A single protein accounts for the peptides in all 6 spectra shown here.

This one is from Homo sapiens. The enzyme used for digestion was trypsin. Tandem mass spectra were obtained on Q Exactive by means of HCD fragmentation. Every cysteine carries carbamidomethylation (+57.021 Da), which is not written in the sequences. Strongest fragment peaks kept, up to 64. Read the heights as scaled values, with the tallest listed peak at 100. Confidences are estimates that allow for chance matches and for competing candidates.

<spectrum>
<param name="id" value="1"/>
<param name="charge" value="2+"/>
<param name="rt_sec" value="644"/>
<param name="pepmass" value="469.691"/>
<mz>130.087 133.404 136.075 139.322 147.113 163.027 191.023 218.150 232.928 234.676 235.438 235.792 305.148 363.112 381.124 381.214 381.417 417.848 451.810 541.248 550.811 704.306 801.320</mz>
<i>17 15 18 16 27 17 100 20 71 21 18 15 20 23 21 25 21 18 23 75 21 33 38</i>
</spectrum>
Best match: M[+15.9949]SYCYAK, almost certain
Fragment ions: y1 (147.113), y2 (218.150), y3 (381.214), y4 (541.248), y5 (704.306), y1-17 (130.087), imm. Y (136.075)

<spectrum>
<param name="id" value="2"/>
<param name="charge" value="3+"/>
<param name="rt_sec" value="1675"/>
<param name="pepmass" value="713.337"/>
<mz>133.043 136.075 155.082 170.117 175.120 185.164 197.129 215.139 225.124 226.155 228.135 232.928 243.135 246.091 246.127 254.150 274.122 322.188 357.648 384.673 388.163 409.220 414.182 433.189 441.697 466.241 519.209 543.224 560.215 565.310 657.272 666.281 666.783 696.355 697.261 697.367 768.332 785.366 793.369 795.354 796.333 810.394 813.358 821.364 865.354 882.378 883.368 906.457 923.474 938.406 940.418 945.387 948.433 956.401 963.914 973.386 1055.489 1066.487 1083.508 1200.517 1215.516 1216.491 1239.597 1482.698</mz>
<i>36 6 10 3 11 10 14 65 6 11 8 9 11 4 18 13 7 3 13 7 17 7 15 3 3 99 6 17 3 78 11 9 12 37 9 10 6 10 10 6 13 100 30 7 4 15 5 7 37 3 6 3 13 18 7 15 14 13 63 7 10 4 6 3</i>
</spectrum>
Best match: EIPGVCENGVCINMVGSFR, almost certain
Fragment ions: y1 (175.120), y2 (322.188), y3 (409.220), y4 (466.241), y5 (565.310), y6 (696.355), y7 (810.394), y8 (923.474), y9 (1083.508), y11 (1239.597), y13 (1482.698), y17^2 (948.433), b2 (243.135), b10 (1055.489), b11 (1215.516), y7-17 (793.369), y8-17 (906.457), y9-17 (1066.487), b2-18 (225.124), b9-18 (938.406), a2 (215.139), internal-PG (155.082), internal-IN (228.135), internal-NM (246.091), internal-CI-28 (246.127), internal-PGV (254.150), internal-CI (274.122), internal-CIN (388.163), internal-PGVC (414.182), internal-CINM (519.209), internal-PGVCE (543.224), internal-PGVCEN (657.272), imm. C(cam) (133.043)

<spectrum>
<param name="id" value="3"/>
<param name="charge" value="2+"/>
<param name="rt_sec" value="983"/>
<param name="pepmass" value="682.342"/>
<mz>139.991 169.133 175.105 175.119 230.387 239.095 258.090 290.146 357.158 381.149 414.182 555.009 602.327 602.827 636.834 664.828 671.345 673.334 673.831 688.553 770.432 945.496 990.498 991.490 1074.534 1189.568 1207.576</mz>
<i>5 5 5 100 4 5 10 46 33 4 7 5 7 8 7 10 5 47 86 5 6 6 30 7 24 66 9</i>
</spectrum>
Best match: CPVGYVLREDR, almost certain
Fragment ions: y1 (175.119), y2 (290.146), y10^2 (602.327), b2 (258.090), b3 (357.158), b4 (414.182), b8 (945.496), b9 (1074.534), b10 (1189.568), y5-17 (671.345), y8-17 (990.498), precursor-18^2 (673.334), precursor-17^2 (673.831), y10^2 iso1 (602.827)

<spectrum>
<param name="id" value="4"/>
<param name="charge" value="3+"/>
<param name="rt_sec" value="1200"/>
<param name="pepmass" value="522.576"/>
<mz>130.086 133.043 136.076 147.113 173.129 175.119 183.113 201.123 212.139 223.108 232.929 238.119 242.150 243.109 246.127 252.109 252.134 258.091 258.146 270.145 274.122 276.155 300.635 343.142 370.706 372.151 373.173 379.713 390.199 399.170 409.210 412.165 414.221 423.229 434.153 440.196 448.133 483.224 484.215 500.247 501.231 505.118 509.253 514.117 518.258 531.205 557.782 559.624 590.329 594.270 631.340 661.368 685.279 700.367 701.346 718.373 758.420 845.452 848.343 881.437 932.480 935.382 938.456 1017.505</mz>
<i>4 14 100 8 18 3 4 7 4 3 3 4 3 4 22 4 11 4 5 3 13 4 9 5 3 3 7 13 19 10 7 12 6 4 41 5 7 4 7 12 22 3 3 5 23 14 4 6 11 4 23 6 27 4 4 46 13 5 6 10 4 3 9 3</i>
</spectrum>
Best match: CICPPGYSLQNEK, almost certain
Fragment ions: y1 (147.113), y2 (276.155), y3 (390.199), y4 (518.258), y5 (631.340), y6 (718.373), y7 (881.437), y8 (938.456), b2 (274.122), b3 (434.153), b4 (531.205), b6 (685.279), b7 (848.343), b8 (935.382), y1-17 (130.086), y2-18 (258.146), y3-17 (373.173), y4-18 (500.247), y4-17 (501.231), y6-18 (700.367), y6-17 (701.346), y9-18 (1017.505), y9-18^2 (509.253), y10-18^2 (557.782), a1 (133.043), a2 (246.127), internal-SL-28 (173.129), internal-SL-18 (183.113), internal-SL (201.123), internal-LQ (242.150), internal-QN (243.109), internal-PPG (252.134), internal-CP (258.091), internal-QNE (372.151), internal-CPPG (412.165), imm. Y (136.076)

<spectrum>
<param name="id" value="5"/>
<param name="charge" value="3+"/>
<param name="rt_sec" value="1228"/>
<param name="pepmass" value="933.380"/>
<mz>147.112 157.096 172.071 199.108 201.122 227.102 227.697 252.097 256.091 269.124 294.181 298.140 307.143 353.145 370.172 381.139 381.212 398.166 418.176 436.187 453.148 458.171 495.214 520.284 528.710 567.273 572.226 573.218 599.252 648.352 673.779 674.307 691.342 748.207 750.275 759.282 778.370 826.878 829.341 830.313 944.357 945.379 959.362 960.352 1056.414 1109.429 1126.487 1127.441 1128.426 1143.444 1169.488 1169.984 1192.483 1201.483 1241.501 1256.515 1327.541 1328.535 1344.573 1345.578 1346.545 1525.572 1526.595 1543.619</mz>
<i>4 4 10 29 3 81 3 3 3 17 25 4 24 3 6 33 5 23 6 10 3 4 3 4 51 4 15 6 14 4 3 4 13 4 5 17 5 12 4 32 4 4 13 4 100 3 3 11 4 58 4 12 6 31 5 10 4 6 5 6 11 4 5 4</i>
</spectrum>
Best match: GNPEPPVSGEM[+15.9949]DDNSLSPEACYECK, almost certain
Fragment ions: y1 (147.112), y2 (307.143), y3 (436.187), y4 (599.252), y5 (759.282), y6 (830.313), y7 (959.362), y8 (1056.414), y8^2 (528.710), y9 (1143.444), y9^2 (572.226), y10 (1256.515), b2 (172.071), b3 (269.124), b4 (398.166), b5 (495.214), b7 (691.342), b8 (778.370), y3-18 (418.176), y21-17^2 (1192.483), b3-17 (252.097), b4-17 (381.139), b7-17 (674.307), b15-17 (1525.572), a4 (370.172), internal-PE-28 (199.108), internal-SL (201.122), internal-PE (227.102), internal-PPV (294.181), internal-PEA (298.140), internal-PPVS (381.212), internal-PEAC (458.171), internal-PPVSGE (567.273), internal-PEACYE (750.275)

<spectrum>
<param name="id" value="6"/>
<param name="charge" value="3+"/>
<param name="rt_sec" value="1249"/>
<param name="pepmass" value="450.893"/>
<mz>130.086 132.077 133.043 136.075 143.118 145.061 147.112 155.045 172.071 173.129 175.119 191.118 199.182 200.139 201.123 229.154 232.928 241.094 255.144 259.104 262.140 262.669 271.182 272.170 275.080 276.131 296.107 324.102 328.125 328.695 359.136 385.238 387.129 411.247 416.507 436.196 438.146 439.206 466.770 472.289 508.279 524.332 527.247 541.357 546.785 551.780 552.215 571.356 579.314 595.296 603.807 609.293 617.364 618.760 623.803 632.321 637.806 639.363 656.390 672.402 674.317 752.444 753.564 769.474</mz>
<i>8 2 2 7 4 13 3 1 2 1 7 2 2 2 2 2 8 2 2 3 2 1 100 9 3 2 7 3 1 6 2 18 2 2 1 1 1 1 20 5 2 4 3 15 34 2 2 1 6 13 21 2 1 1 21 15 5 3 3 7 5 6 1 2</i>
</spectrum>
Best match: SGNCYLDIRPR, almost certain
Fragment ions: y1 (175.119), y2 (272.170), y4 (541.357), y4^2 (271.182), y5 (656.390), y5^2 (328.695), y6 (769.474), y6^2 (385.238), y7^2 (466.770), y8^2 (546.785), y9^2 (603.807), y10^2 (632.321), b2 (145.061), b3 (259.104), y2-17 (255.144), y3-17 (411.247), y4-17 (524.332), y4-17^2 (262.669), y5-17 (639.363), y6-17 (752.444), y9-17^2 (595.296), y10-17^2 (623.803), b3-18 (241.094), internal-GN (172.071), internal-NC (275.080), internal-CY-28 (296.107), internal-CY (324.102), internal-NCY (438.146), internal-CYLD (552.215), imm. C(cam) (133.043), imm. Y (136.075)

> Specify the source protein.
Fibrillin-1 (FBN1, P35555).